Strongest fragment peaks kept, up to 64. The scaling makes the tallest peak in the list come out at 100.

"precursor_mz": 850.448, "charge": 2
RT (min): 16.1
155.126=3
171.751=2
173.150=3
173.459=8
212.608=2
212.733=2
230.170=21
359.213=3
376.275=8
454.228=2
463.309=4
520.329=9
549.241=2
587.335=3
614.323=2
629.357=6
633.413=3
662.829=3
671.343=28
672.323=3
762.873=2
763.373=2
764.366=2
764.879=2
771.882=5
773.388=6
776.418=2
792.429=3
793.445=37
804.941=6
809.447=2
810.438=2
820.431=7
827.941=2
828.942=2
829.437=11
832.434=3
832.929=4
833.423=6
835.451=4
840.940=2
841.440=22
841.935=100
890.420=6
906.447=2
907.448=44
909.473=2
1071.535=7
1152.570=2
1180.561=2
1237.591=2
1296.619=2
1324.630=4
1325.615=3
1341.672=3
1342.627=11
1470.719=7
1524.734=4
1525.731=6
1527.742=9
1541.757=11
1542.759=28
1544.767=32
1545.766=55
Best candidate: (tmt)-ENRYDC(cam)LGSK(tmt)
Confidence: 99%
Next best: nothing close
Theoretical neutral mass: 1698.8765 Da | Intensity explained: 54% | Protein's organism: Homo sapiens | Order not shown by the fragments: Y4-D5
Fragment assignments:
230.170,intact tag
359.213,b1
376.275,y1
454.228,b5²⁺
463.309,y2
520.329,y3
549.241,int NRYD
614.323,y8²⁺
629.357,b3
633.413,y4
662.829,y9-NH3²⁺
671.343,y9²⁺
776.418,y5-NH3
793.445,y5
841.440,parent-H2O²⁺
841.935,parent-NH3²⁺
890.420,b5-NH3
907.448,b5
1071.535,y7
1152.570,a7
1180.561,b7
1237.591,b8
1341.672,y9

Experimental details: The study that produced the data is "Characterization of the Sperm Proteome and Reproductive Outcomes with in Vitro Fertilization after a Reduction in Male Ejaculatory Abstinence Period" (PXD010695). The sample is from Homo sapiens. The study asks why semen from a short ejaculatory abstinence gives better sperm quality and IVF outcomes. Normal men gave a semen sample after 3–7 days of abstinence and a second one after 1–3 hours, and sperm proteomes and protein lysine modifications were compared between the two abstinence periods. Experimental condition: material: sperm from semen; clinical group: normal. Peptides were generated by digestion with trypsin. The peptide ions were fragmented by HCD; the mass spectrometer was Orbitrap Fusion.